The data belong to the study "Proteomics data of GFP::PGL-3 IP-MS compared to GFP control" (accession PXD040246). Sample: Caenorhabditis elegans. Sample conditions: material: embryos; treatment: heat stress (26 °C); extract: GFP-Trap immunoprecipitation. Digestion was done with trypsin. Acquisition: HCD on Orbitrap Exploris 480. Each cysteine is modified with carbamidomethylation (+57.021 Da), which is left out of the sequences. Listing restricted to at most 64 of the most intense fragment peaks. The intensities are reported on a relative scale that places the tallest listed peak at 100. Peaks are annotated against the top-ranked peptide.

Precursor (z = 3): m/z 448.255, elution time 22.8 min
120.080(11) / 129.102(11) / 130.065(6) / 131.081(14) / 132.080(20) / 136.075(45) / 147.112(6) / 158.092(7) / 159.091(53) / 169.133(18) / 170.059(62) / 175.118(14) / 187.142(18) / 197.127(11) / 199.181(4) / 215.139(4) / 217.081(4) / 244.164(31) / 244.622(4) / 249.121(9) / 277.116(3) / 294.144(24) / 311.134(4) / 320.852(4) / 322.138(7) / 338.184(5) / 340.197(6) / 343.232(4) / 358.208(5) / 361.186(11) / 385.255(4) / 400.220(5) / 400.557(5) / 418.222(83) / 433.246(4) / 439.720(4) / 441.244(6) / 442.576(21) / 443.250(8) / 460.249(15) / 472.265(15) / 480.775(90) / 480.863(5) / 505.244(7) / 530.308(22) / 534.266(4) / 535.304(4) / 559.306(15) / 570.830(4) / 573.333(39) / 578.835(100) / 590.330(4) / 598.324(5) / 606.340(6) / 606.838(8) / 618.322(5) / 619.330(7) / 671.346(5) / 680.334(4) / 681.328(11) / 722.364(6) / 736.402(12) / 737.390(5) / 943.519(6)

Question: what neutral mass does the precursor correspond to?
First m/z − 1.00728, then × 3: 1341.743 Da.

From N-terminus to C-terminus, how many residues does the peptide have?
Residues: 11.

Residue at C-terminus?
R, that is, arginine.

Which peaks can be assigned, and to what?
y1-NH3: 158.092
imm(W): 159.091
y1: 175.118
y8+++: 320.852
y3: 385.255
parent-NH3+++: 442.576
y8-NH3++: 472.265
y8++: 480.775
y9++: 530.308
y10++: 578.835
y8-NH3: 943.519

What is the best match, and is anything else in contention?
{"WPVPQGHRPLR": 0.99}